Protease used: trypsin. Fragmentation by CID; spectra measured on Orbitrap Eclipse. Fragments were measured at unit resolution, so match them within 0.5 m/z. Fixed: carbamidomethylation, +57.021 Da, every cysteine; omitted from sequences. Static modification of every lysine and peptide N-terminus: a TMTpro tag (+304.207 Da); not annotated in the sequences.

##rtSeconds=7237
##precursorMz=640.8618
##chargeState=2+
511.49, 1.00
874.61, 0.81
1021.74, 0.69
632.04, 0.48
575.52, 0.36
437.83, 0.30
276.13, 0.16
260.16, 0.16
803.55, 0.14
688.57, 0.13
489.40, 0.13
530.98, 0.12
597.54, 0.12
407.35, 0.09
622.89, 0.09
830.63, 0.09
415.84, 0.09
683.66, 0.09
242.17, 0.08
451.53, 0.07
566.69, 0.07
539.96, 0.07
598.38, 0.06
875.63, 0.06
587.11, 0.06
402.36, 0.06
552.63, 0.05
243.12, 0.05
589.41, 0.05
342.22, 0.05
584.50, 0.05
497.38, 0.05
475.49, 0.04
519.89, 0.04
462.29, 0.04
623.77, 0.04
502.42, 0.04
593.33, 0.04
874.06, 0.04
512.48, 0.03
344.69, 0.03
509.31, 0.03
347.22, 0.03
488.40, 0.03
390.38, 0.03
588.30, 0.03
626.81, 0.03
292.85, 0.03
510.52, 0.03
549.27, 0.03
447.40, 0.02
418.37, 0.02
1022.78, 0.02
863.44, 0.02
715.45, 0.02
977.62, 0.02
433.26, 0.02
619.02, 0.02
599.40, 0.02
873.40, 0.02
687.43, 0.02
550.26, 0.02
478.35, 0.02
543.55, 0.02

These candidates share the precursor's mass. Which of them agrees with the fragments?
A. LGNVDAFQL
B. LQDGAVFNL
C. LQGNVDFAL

Select A (LGNVDAFQL). Counting the matched b and y ions gives 12 for A, 2 for B and 2 for C.

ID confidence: very strong
What each peak is:
  242.17 y2-H2O
  260.16 y2
  407.35 y3
  418.37 b1
  447.40 a2
  475.49 b2
  589.41 b3
  593.33 y5
  632.04 precursor-H2O++
  688.57 b4
  803.55 b5
  863.44 y8
  874.61 b6
  875.63 b6 13C
  1021.74 b7
  1022.78 b7 13C